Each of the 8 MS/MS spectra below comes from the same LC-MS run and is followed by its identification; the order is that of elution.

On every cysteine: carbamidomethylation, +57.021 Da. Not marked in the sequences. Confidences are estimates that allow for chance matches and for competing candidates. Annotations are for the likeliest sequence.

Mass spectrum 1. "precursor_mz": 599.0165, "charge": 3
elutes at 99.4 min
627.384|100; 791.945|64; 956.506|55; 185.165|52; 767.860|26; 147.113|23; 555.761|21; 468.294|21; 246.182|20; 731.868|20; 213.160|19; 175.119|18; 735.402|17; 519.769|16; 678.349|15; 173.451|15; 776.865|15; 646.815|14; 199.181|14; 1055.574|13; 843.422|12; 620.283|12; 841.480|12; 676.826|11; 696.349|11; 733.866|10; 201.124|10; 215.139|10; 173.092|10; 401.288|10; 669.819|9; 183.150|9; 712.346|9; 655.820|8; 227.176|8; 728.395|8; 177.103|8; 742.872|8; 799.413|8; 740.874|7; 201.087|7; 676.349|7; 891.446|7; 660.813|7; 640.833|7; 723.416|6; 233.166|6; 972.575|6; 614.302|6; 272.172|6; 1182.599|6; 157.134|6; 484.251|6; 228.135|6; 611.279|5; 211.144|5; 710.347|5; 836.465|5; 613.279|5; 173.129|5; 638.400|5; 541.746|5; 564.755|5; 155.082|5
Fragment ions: [(175.119, "y1 +R"), (401.288, "y3 +LI"), (627.384, "y5 +PE"), (735.402, "y12²⁺"), (791.945, "y13²⁺ +I"), (841.480, "y14²⁺ +V"), (213.160, "b2 +IV"), (185.165, "a2")]
Candidate sequences:
  IVISLREEIDPELIR: 90%

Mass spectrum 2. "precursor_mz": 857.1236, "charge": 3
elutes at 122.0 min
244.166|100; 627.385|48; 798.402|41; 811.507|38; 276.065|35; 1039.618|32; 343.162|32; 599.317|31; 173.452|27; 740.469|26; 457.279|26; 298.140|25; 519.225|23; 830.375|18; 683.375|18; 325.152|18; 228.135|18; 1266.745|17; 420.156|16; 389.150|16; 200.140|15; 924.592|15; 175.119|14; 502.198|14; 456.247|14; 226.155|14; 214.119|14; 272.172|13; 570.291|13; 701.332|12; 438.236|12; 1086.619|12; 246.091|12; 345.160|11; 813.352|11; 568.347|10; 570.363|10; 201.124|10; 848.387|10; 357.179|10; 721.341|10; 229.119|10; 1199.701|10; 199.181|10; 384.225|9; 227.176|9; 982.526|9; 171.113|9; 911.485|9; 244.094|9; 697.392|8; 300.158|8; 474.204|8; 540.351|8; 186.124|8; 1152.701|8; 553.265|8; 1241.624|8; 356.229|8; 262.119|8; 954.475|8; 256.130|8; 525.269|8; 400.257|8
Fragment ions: [(244.166, "y2 +PK"), (400.257, "y4 +GV"), (457.279, "y5 +G"), (570.363, "y6 +I"), (627.385, "y7 +G"), (740.469, "y8 +L"), (811.507, "y9 +A"), (924.592, "y10 +I"), (1039.618, "y11 +D"), (1152.701, "y12 +L"), (1266.745, "y13 +N"), (420.156, "b4"), (519.225, "b5 +V"), (848.387, "b8 +ESI"), (226.155, "y2-H2O"), (568.347, "y12-NH3²⁺"), (502.198, "b5-NH3"), (830.375, "b8-H2O"), (214.119, "int(GGV)"), (228.135, "int(GIG)"), (256.130, "int(PTG)"), (300.158, "int(DIA)"), (325.152, "int(NVE-H2O)"), (343.162, "int(NVE)"), (345.160, "int(MNV)"), (456.247, "int(INLD)"), (474.204, "int(MNVE)"), (570.291, "int(PTGSIN)")]
Candidate sequences:
  SSMNVESIPTGSINLDIALGIGGVPK: 99%
Probably mixed in: GDALISSLGMYVDTLR/2 at m/z 855.94, with y1 175.119, b3 244.094, b4 357.179, y8 954.475, y11 1241.624

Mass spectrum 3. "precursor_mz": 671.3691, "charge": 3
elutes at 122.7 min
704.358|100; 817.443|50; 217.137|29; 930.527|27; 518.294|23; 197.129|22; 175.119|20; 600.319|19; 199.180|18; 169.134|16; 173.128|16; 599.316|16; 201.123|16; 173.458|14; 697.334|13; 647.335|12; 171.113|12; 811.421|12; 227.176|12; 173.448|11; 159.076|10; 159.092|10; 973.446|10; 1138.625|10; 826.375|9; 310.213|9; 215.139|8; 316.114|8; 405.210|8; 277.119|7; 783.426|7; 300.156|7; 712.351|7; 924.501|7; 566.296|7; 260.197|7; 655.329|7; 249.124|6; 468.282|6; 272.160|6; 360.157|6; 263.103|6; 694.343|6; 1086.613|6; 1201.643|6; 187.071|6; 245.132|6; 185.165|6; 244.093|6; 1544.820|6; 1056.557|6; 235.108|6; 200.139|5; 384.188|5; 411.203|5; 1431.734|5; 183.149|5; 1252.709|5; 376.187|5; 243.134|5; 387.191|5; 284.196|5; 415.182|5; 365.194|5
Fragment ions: [(175.119, "y1 +R"), (405.210, "y3 +TE"), (518.294, "y4 +I"), (647.335, "y5 +E"), (704.358, "y6 +G"), (817.443, "y7 +L"), (930.527, "y8 +L"), (1086.613, "y10 +GV"), (1201.643, "y11 +D"), (1431.734, "y13 +TE"), (1544.820, "y14 +L"), (159.076, "b2 +SA"), (272.160, "b3 +L"), (468.282, "b5 +PV"), (284.196, "int(LLG)"), (300.156, "int(LGE)"), (310.213, "int(LPV)"), (655.329, "int(PVLTED)")]
Candidate sequences:
  SALPVLTEDGVLLGEITER: 99%

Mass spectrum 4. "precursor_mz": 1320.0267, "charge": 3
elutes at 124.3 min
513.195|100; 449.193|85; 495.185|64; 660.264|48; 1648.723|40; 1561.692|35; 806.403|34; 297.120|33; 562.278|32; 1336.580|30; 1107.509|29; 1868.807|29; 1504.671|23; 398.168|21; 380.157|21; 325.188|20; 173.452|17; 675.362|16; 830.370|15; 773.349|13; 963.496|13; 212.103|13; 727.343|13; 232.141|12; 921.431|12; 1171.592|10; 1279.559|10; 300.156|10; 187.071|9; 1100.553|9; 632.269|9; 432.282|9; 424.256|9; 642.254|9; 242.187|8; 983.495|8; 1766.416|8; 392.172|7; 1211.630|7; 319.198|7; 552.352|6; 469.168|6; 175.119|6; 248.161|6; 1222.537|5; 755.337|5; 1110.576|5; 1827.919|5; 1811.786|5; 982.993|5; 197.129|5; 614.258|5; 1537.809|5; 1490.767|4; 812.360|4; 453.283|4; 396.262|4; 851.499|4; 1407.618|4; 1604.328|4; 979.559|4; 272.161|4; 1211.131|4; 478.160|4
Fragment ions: [(248.161, "y2 +TK"), (319.198, "y3 +A"), (432.282, "y4 +L"), (963.496, "y9"), (1100.553, "y10 +H"), (1171.592, "y11 +A"), (1827.919, "y18"), (982.993, "y19²⁺ +H"), (1211.131, "y23²⁺"), (187.071, "b2 +DA"), (300.156, "b3 +I"), (851.499, "b8"), (979.559, "b9 +Q"), (272.161, "a3"), (983.495, "y19²⁺ iso1"), (1211.630, "y23²⁺ iso1")]
Candidate sequences:
  DAIKPNLVQTLENTPVFIHGGPFANIAHGCNSILATK: 90%

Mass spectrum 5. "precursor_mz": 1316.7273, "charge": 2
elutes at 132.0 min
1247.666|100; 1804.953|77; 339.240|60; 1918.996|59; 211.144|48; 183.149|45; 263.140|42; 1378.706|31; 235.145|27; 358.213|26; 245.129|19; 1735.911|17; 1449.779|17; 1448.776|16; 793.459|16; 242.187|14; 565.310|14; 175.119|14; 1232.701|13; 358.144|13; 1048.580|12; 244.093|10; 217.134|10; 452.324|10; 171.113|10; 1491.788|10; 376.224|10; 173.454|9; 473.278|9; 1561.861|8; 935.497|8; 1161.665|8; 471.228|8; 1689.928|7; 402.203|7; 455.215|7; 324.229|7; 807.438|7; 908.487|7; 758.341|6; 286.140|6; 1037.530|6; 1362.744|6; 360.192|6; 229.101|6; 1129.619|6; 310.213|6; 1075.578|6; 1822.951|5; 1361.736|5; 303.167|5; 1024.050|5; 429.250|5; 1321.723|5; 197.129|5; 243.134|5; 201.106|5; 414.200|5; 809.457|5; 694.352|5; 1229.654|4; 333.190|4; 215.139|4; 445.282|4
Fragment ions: [(175.119, "y1 +R"), (565.310, "y4 +YLN"), (694.352, "y5 +E"), (807.438, "y6 +L"), (935.497, "y7 +Q"), (1048.580, "y8 +L"), (1161.665, "y9 +I"), (1232.701, "y10 +A"), (1361.736, "y11 +E"), (1448.776, "y12 +S"), (1561.861, "y13 +I"), (1918.996, "y16 +PME"), (1024.050, "y17²⁺ +K"), (263.140, "b2 +VY"), (376.224, "b3 +L"), (473.278, "b4 +P"), (245.129, "b2-H2O"), (358.213, "b3-H2O"), (235.145, "a2"), (445.282, "a4"), (324.229, "int(LPL)"), (339.240, "int(PLK)"), (358.144, "int(PME)"), (452.324, "int(LPLK)"), (471.228, "int(PMEI)"), (1362.744, "y11 iso1"), (1449.779, "y12 iso1")]
Candidate sequences:
  VYLPLKPMEISEAILQLEYLNR: 99%

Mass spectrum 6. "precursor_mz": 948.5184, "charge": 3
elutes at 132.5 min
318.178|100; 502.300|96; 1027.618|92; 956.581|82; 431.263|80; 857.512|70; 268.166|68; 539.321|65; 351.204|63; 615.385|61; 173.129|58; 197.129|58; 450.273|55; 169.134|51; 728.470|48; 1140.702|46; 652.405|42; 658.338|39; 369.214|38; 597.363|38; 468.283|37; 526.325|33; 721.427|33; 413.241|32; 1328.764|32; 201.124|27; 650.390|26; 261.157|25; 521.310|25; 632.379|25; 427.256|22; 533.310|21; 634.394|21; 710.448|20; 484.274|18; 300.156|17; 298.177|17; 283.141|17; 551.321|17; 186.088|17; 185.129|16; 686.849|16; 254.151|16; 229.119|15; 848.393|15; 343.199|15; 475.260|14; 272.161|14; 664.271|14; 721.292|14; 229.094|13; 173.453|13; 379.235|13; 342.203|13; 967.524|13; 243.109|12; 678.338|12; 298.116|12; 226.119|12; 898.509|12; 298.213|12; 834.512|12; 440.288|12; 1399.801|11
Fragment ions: [(261.157, "y2 +NK"), (318.178, "y3 +G"), (431.263, "y4 +I"), (502.300, "y5 +A"), (615.385, "y6 +L"), (728.470, "y7 +I"), (857.512, "y8 +E"), (956.581, "y9 +V"), (1027.618, "y10 +A"), (1140.702, "y11 +L"), (1328.764, "y13 +GM"), (1399.801, "y14 +A"), (201.124, "b2 +SI"), (298.177, "b3 +P"), (468.283, "b5 +VA"), (379.235, "b4-H2O"), (450.273, "b5-H2O"), (551.321, "b6-H2O"), (650.390, "b7-H2O"), (721.427, "b8-H2O"), (834.512, "b9-H2O"), (173.129, "a2"), (440.288, "a5"), (169.134, "int(PV-CO)"), (185.129, "int(AI)"), (186.088, "int(NA)"), (197.129, "int(PV)"), (229.094, "int(NN)"), (229.119, "int(VE)"), (243.109, "int(NAG)"), (254.151, "int(VAT-H2O)"), (268.166, "int(PVA)"), (272.161, "int(VAT)"), (298.213, "int(ILA)"), (300.156, "int(AVE)"), (342.203, "int(VEI)"), (343.199, "int(ATVA)"), (369.214, "int(PVAT)"), (413.241, "int(LAVE)"), (427.256, "int(EILA)"), (539.321, "int(PVATVA)")]
Candidate sequences:
  SIPVATVAINNSYNAGMLAVEILAIGNK: 98%

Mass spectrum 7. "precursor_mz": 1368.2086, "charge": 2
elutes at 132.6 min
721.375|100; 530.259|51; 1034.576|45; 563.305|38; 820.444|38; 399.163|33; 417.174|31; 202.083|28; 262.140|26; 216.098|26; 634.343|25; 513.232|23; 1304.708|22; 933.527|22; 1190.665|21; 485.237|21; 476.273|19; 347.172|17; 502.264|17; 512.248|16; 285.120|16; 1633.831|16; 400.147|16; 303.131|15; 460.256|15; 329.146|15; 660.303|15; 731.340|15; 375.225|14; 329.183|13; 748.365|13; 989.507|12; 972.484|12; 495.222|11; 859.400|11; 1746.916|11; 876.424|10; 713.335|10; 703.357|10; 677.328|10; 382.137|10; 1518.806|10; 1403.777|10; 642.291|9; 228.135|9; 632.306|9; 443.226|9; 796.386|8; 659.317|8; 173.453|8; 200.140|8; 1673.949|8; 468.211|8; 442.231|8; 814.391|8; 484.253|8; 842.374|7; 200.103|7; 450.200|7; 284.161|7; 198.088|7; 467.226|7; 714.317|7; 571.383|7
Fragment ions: [(262.140, "y2 +DK"), (375.225, "y3 +I"), (476.273, "y4 +T"), (563.305, "y5 +S"), (634.343, "y6 +A"), (721.375, "y7 +S"), (820.444, "y8 +V"), (933.527, "y9 +L"), (1034.576, "y10 +T"), (1190.665, "y12 +GV"), (1304.708, "y13 +N"), (1403.777, "y14 +V"), (1518.806, "y15 +D"), (1633.831, "y16 +D"), (1746.916, "y17 +I"), (202.083, "b2 +SN"), (303.131, "b3 +T"), (417.174, "b4 +N"), (530.259, "b5 +I"), (677.328, "b6 +F"), (748.365, "b7 +A"), (876.424, "b8 +Q"), (989.507, "b9 +L"), (285.120, "b3-H2O"), (399.163, "b4-H2O"), (400.147, "b4-NH3"), (512.248, "b5-H2O"), (513.232, "b5-NH3"), (659.317, "b6-H2O"), (660.303, "b6-NH3"), (731.340, "b7-NH3"), (859.400, "b8-NH3"), (972.484, "b9-NH3"), (502.264, "a5"), (198.088, "int(NT-H2O)"), (200.103, "int(AQ)"), (200.140, "int(NI-CO)"), (216.098, "int(NT)"), (228.135, "int(NI)"), (329.146, "int(DVN)"), (329.183, "int(TNI)"), (347.172, "int(FAQ)"), (443.226, "int(NTNI)"), (460.256, "int(IFAQ)")]
Candidate sequences:
  SNTNIFAQLIDDVNGVTLVSASTIDK: 99%

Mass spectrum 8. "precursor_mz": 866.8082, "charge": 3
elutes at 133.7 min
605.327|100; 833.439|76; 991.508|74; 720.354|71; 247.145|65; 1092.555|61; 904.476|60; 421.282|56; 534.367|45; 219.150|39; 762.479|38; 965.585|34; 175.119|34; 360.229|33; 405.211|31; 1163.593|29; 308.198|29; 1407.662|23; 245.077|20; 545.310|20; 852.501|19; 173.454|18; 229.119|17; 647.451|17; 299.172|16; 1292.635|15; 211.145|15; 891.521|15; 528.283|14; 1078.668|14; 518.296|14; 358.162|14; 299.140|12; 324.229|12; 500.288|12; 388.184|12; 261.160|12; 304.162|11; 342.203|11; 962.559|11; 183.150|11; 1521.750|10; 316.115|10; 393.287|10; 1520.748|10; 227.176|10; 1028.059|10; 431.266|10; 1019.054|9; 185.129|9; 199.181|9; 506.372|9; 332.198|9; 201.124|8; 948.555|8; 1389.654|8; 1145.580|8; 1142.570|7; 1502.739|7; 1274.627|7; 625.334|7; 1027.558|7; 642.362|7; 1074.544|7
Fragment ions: [(175.119, "y1 +R"), (304.162, "y2 +E"), (405.211, "y3 +T"), (518.296, "y4 +I"), (605.327, "y5 +S"), (720.354, "y6 +D"), (833.439, "y7 +L"), (904.476, "y8 +A"), (991.508, "y9 +S"), (1092.555, "y10 +T"), (1163.593, "y11 +A"), (1292.635, "y12 +E"), (1407.662, "y13 +D"), (1520.748, "y14 +L"), (1027.558, "y19²⁺"), (247.145, "b2 +VF"), (360.229, "b3 +L"), (431.266, "b4 +A"), (545.310, "b5 +N"), (642.362, "b6 +P"), (852.501, "b8 +PI"), (965.585, "b9 +L"), (1078.668, "b10 +I"), (388.184, "y3-NH3"), (500.288, "y4-H2O"), (1074.544, "y10-H2O"), (1145.580, "y11-H2O"), (1274.627, "y12-H2O"), (1389.654, "y13-H2O"), (1502.739, "y14-H2O"), (528.283, "b5-NH3"), (625.334, "b6-NH3"), (948.555, "b9-NH3"), (219.150, "a2"), (183.150, "int(PI-CO)"), (185.129, "int(LA)"), (199.181, "int(IL-CO)"), (201.124, "int(SI)"), (211.145, "int(PI)"), (227.176, "int(IL)"), (229.119, "int(LD)"), (245.077, "int(DE)"), (261.160, "int(FL)"), (299.172, "int(LAN)"), (308.198, "int(PPI)"), (316.115, "int(DEA)"), (324.229, "int(PIL)"), (332.198, "int(FLA)"), (342.203, "int(ILD)"), (358.162, "int(LDE)"), (421.282, "int(PPIL)"), (534.367, "int(PPILI)"), (647.451, "int(PPILIL)"), (1028.059, "y19²⁺ iso1"), (1521.750, "y14 iso1")]
Candidate sequences:
  VFLANPPILILDEATSALDSITER: 99%

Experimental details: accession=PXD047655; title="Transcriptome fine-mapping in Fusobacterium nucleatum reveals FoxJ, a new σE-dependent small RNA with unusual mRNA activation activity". Sample from Fusobacterium nucleatum subsp. nucleatum ATCC 23726. The sample: strain: ATCC 23726; material: cells; genome: NZ_CP028109.1. The proteins underwent trypsin digestion. Note that the data were acquired on Orbitrap Fusion with HCD fragmentation.